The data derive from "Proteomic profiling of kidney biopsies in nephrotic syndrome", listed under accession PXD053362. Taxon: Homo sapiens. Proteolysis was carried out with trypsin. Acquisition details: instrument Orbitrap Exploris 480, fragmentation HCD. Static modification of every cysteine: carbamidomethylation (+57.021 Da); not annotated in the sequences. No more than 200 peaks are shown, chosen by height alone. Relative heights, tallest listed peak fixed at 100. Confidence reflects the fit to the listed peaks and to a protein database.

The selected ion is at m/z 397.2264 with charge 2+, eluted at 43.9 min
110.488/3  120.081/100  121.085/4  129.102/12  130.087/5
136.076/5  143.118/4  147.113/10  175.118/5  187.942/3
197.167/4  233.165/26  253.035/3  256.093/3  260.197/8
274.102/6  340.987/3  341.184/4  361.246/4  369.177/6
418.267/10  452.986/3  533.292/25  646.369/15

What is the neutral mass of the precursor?
Multiplying (m/z − 1.00728) by 2 gives a neutral mass of 792.438 Da.

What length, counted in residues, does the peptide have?
Number of residues: 7.

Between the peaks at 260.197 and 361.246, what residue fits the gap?
Measured gap 101.049 versus residue mass 101.048: a match to threonine (T).

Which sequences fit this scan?
FLDGTLK, 0.99

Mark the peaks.
ion	m/z
imm(F)	120.081
imm(F) M+1	121.085
y1-H2O	129.102
y1-NH3	130.087
y1	147.113
a2	233.165
DGT-H2O internal	256.093
y2	260.197
DGT internal	274.102
y3	361.246
y4	418.267
y5	533.292
y6	646.369

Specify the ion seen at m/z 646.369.
m/z 646.369 is identified as y6, representing the last 6 residues (LDGTLK), charge 1+.

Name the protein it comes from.
Galactose mutarotase (GALM, Q96C23), residues 285 to 291.